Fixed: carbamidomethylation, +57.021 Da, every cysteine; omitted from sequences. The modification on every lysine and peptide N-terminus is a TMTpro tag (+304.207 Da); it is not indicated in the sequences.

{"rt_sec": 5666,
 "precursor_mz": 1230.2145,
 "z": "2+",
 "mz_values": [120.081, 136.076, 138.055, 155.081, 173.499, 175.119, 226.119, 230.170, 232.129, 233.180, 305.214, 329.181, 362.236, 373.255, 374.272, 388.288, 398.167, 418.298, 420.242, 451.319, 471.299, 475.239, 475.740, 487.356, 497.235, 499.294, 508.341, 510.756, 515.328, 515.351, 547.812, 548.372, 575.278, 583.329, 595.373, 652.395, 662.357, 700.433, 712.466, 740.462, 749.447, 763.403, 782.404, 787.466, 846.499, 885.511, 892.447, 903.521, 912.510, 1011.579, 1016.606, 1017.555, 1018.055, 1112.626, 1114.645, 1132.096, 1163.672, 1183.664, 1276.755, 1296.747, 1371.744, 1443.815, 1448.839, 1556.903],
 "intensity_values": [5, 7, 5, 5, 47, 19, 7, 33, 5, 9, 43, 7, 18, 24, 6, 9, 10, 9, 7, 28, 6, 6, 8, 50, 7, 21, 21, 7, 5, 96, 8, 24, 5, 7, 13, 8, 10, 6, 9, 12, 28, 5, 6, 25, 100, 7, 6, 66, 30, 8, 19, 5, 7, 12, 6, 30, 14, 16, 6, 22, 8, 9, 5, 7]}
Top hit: PLPQGDVTALFLGPPGSGK (99%)
Modified residues: only the fixed ones | Formula: C101[13C]14H185N23[15N]4O31 | Precursor mass error: +2.6 ppm | Share of listed intensity explained: 62% | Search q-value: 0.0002 | Measured neutral mass: 2458.414 Da
Annotated peaks: y6 = 846.499; b2 = 515.351; y7 = 903.521; a2 = 487.356; tag ion = 305.214; b6 = 912.510; y5 = 749.447; y1 = 451.319; b10 = 1296.747; y2 = 508.341; y8 = 1016.606; b9 = 1183.664; y9 = 1163.672; y3 = 595.373; b4 = 740.462; b8 = 1112.626; int(PQGD) = 398.167; b11 = 1443.815; a4 = 712.466; y4 = 652.395; b7 = 1011.579; int(PQ) = 226.119; int(PQGDV) = 497.235; y7-H2O = 885.511; b12 = 1556.903; y10 = 1276.755; a1 = 374.272; imm F = 120.081; int(GP) = 155.081; y12 = 1448.839

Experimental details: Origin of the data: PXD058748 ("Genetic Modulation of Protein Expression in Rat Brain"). Species of origin: Rattus norvegicus. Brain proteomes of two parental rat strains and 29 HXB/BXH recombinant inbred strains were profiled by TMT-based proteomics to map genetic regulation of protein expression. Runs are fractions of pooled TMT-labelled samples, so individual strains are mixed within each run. The proteins were cleaved with trypsin. Which instrument and fragmentation? Orbitrap Fusion and HCD.